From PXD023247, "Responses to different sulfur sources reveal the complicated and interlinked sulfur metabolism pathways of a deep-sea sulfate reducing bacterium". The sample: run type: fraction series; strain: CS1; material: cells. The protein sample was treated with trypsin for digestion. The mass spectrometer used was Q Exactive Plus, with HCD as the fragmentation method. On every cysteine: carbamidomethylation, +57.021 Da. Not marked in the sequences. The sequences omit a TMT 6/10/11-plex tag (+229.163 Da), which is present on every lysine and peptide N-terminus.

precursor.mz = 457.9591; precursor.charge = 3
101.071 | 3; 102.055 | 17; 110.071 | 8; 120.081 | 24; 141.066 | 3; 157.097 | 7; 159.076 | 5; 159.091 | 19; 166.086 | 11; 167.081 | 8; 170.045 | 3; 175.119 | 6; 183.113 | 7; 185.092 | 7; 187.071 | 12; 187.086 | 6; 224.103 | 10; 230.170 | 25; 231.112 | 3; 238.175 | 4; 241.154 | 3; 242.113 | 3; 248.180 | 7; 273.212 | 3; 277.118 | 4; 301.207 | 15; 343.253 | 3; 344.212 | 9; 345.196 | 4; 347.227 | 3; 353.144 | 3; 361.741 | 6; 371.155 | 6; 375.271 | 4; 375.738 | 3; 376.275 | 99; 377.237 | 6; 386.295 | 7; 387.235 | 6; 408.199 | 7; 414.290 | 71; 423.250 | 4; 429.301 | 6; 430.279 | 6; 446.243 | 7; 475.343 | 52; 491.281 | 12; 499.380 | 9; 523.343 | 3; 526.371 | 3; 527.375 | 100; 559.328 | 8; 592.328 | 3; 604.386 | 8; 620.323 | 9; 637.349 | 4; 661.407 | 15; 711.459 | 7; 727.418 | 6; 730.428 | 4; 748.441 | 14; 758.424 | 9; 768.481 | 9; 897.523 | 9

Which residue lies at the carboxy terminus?
Lysine (K)

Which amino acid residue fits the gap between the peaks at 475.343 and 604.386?
gap=129.043; residue=glutamate (E); residue mass=129.043

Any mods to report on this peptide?
Modifications to report: none.

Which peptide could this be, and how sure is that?
ALLPSGEVK
Match confidence: 0.99
Next best: none in contention

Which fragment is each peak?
{"102.055": "E immonium", "157.097": "PS-CO internal", "159.076": "GE-CO internal", "167.081": "PS-H2O internal", "185.092": "PS internal", "187.071": "GE internal", "224.103": "PSG-H2O internal", "230.170": "whole tag", "238.175": "y2++", "242.113": "PSG internal", "273.212": "a1", "301.207": "b1", "371.155": "PSGE internal", "376.275": "y1", "386.295": "a2", "414.290": "b2", "423.250": "y6++", "475.343": "y2", "499.380": "a3", "527.375": "b3", "604.386": "y3", "661.407": "y4", "711.459": "b5", "730.428": "y5-H2O", "748.441": "y5", "768.481": "b6", "897.523": "b7"}

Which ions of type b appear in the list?
b1, b2, b3, b5, b6 and b7.

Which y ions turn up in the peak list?
y1, y2, y3, y4, y5 and y6.